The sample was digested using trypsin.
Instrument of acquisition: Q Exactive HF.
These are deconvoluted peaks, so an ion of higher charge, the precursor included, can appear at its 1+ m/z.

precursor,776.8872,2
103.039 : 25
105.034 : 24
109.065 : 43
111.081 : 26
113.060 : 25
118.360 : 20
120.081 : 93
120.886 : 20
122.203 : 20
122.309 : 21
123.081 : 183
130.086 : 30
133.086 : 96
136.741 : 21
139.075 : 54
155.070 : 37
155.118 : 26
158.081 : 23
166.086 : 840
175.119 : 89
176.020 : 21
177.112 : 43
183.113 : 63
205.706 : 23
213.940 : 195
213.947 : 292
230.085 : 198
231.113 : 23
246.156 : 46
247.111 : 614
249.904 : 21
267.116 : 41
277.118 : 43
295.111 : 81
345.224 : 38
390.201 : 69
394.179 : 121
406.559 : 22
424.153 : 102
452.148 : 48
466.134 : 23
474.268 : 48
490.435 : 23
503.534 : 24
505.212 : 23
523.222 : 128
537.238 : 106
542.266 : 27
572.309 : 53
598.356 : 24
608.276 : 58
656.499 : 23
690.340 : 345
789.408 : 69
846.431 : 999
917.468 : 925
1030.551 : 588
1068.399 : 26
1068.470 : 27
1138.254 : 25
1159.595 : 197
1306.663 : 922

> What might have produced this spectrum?
VM[Oxidation]FELAGVSEEVAR
How sure: 99%
Lower-ranked matches: none

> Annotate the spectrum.
120.081 = immonium F, 175.119 = y1+, 183.113 = b2-CH4SO+, 246.156 = y2+, 247.111 = b2+, 267.116 = internal-M[Oxidation]F-CO, 277.118 = internal-FE, 295.111 = internal-M[Oxidation]F, 345.224 = y3+, 390.201 = internal-FEL, 394.179 = b3+, 424.153 = internal-M[Oxidation]FE, 474.268 = y4+, 505.212 = b4-H2O+, 523.222 = b4+, 537.238 = internal-M[Oxidation]FEL, 572.309 = b5-CH4SO+, 690.340 = y6+, 789.408 = y7+, 846.431 = y8+, 917.468 = y9+, 1030.551 = y10+, 1159.595 = y11+, 1306.663 = y12+

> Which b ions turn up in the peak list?
b2, b3 and b4.